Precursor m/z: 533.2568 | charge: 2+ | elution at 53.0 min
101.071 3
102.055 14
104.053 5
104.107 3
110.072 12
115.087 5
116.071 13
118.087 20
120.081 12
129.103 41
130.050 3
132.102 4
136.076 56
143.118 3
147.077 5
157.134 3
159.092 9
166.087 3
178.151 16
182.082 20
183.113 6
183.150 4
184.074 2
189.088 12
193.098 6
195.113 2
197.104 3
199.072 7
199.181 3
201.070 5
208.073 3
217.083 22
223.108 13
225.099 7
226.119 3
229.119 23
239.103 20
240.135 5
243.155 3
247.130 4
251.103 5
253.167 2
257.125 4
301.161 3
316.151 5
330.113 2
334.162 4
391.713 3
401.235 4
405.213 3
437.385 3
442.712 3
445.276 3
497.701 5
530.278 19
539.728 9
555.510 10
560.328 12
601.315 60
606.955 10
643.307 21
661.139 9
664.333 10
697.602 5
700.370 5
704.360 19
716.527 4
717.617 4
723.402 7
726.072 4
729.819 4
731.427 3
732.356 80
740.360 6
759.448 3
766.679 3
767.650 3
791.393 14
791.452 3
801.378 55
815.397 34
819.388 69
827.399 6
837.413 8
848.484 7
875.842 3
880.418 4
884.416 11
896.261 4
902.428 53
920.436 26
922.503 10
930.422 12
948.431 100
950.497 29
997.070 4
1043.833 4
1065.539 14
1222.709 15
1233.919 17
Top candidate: RLMEAMSEV
Posterior probability: 99%
Close rivals: none
PTMs: none | Formula: C43H76N12O15S2 | Precursor mass error: -0.4 ppm | Matched intensity: 43% | Species: Homo sapiens | Precursor neutral mass: 1064.499 Da | Order not shown by the fragments: R1-M3
Fragment assignments:
b8	948.43
b6	732.36
b7	819.39
b5	601.32
b7-H2O	801.38
a8	920.44
y2-H2O	229.12
y1	118.09
a6	704.36
b4	530.28
a7	791.39
E immonium	102.06
b8-H2O	930.42
M immonium	104.05
y3-H2O	316.15
y3	334.16
b3	401.24
y2	247.13
b5^2	301.16
b2-NH3	253.17

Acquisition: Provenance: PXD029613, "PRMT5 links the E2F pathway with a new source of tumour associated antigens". Organism of origin: Homo sapiens. The sample: strain: HCT116; material: colon cancer cells. Keep in mind that nobody digested this sample with a protease before measuring it. Instrument for these spectra: Orbitrap Fusion Lumos.